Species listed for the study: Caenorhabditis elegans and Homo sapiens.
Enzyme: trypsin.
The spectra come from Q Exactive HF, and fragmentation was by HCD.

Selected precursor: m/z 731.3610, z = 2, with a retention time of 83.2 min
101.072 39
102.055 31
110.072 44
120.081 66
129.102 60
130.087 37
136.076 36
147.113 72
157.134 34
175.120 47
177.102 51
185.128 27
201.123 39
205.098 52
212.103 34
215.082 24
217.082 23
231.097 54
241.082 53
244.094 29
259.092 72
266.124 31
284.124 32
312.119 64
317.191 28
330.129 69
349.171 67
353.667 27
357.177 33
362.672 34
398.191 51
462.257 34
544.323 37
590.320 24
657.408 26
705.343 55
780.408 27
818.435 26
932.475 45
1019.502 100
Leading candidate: EEALSNIDQISDK
Certainty: 99%
Modifications: none | Molecular formula: C60H100N16O26 | Error: +5.5 ppm | Protein: DRBM domain-containing protein (rde-4, G5EBF5) | Position in protein: 121-133 | Protein's organism: Caenorhabditis elegans | Observed mass: 1460.707 Da
Annotated peaks:
101.072 39 imm Q
102.055 31 a1
110.072 44 ?
120.081 66 ?
129.102 60 y1-H2O
130.087 37 y1-NH3
136.076 36 ?
147.113 72 y1
157.134 34 internal AL-CO
175.120 47 ?
177.102 51 ?
185.128 27 internal AL
201.123 39 internal LS
205.098 52 ?
212.103 34 ?
215.082 24 ?
217.082 23 ?
231.097 54 a2
241.082 53 b2-H2O
244.094 29 internal DQ
259.092 72 b2
266.124 31 ?
284.124 32 ?
312.119 64 b3-H2O
317.191 28 ?
330.129 69 b3
349.171 67 y3
353.667 27 ?
357.177 33 internal IDQ
362.672 34 ?
398.191 51 ?
462.257 34 y4
544.323 37 ?
590.320 24 y5
657.408 26 ?
705.343 55 y6
780.408 27 ?
818.435 26 y7
932.475 45 y8
1019.502 100 y9